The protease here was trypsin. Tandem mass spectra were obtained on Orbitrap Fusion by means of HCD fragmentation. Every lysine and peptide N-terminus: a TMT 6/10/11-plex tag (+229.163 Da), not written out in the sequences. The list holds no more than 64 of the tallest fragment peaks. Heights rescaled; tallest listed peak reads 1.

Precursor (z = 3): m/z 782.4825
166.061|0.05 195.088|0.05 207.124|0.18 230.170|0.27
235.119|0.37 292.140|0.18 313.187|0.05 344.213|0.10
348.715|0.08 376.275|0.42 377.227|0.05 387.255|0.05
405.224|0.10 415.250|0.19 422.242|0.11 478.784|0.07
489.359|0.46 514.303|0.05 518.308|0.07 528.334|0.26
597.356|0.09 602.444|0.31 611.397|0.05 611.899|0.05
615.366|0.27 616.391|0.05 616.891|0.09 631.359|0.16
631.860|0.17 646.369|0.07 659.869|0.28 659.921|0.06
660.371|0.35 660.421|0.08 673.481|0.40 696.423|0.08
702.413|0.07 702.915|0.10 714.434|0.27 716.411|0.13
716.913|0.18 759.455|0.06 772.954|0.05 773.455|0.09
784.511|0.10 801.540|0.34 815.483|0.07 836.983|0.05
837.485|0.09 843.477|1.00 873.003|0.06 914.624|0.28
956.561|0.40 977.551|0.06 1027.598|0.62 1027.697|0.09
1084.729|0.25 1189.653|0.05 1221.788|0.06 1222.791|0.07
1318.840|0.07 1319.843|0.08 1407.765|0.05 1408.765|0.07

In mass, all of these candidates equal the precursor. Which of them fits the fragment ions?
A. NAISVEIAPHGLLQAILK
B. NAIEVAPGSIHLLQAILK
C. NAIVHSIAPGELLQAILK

Choice A (NAISVEIAPHGLLQAILK).

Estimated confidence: 99%
Assigned peaks:
int(HG) 195.088
int(PH-CO) 207.124
intact tag 230.170
int(PH) 235.119
int(PHG) 292.140
int(LQA) 313.187
b1 344.213
y1 376.275
a2 387.255
int(PHGL) 405.224
b2 415.250
y2 489.359
int(PHGLL) 518.308
b3 528.334
b4-H2O 597.356
y3 602.444
y9++ 611.397
y9++ iso1 611.899
b4 615.366
b10++ 631.359
b10++ iso1 631.860
int(PHGLLQ) 646.369
b11++ 659.869
y10++ 659.921
b11++ iso1 660.371
y10++ iso1 660.421
y4 673.481
b5-H2O 696.423
b5 714.434
b12++ 716.411
b12++ iso1 716.913
b13++ 772.954
b13++ iso1 773.455
y5-NH3 784.511
y5 801.540
a6 815.483
b14++ 836.983
b14++ iso1 837.485
b6 843.477
y6 914.624
b7 956.561
b8 1027.598
y8 1084.729
y9 1221.788
y9 iso1 1222.791
y10 1318.840
y10 iso1 1319.843